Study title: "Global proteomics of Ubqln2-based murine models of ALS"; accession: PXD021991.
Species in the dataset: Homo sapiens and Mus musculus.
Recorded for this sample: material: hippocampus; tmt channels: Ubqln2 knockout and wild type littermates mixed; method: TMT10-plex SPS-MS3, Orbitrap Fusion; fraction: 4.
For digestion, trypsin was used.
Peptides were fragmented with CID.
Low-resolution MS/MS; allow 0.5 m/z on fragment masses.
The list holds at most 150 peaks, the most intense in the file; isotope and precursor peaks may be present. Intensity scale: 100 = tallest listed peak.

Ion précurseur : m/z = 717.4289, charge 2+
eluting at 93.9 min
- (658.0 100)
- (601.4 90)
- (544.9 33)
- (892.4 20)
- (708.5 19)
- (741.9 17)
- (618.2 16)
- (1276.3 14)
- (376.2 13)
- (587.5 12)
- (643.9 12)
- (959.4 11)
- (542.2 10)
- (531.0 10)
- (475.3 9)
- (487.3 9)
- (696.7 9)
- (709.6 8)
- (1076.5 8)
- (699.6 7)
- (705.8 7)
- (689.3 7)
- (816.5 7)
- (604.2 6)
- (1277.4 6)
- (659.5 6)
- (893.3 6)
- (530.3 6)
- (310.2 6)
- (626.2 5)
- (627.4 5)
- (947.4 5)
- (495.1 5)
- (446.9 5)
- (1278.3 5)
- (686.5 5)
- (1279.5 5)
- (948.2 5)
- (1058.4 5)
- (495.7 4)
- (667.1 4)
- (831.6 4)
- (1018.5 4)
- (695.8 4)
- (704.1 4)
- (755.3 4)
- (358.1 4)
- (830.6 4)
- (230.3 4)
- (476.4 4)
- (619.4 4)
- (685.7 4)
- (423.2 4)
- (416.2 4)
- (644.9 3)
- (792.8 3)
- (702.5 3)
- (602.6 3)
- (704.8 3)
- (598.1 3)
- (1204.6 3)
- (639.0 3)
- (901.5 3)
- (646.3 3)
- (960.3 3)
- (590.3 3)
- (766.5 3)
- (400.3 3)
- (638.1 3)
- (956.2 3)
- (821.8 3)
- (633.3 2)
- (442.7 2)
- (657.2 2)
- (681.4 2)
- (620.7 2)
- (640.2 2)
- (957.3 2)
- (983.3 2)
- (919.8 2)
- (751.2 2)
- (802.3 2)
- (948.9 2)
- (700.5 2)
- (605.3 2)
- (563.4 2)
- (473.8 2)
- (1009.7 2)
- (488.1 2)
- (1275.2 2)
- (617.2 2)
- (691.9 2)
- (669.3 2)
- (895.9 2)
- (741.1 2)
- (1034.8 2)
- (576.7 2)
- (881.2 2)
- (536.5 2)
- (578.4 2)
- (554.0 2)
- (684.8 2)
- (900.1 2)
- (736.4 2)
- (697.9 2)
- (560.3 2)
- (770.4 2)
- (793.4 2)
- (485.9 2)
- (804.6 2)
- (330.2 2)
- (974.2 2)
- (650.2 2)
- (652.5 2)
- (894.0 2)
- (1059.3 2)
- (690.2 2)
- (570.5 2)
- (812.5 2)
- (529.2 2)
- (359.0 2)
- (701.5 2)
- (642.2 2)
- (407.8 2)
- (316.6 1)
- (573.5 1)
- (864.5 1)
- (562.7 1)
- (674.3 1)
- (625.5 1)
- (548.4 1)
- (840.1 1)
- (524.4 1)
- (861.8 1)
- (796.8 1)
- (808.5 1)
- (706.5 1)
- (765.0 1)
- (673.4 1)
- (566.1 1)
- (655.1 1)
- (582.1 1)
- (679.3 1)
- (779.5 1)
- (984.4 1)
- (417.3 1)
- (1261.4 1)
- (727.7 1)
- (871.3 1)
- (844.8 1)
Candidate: (tmt)-QEMVIEVK(tmt) (fairly confident)
PTMs: a TMT 6/10/11-plex tag on the N-terminus and a TMT 6/10/11-plex tag on K8
Calculated mass: 1432.8365 Da
Mass error: +4.7 ppm
Backbone bonds with an ion: 6 of 7
Observed mass: 1432.843 Da
Residues whose order the peaks leave open: V4-I5
Labelled peaks:
- 376.2: y(1)
- 475.3: y(2)
- 604.2: y(3)
- 816.5: y(5)
- 947.4: y(6)
- 1076.5: y(7)
- 487.3: b(2)
- 618.2: b(3)
- 959.4: b(6)
- 587.5: y(3)-NH3
- 601.4: b(3)-NH3
- 590.3: a(3)
- 708.5: prec-H2O^2+
- 476.4: y(2) isotope
- 488.1: b(2) isotope
- 602.6: b(3)-NH3 isotope
- 605.3: y(3) isotope
- 960.3: b(6) isotope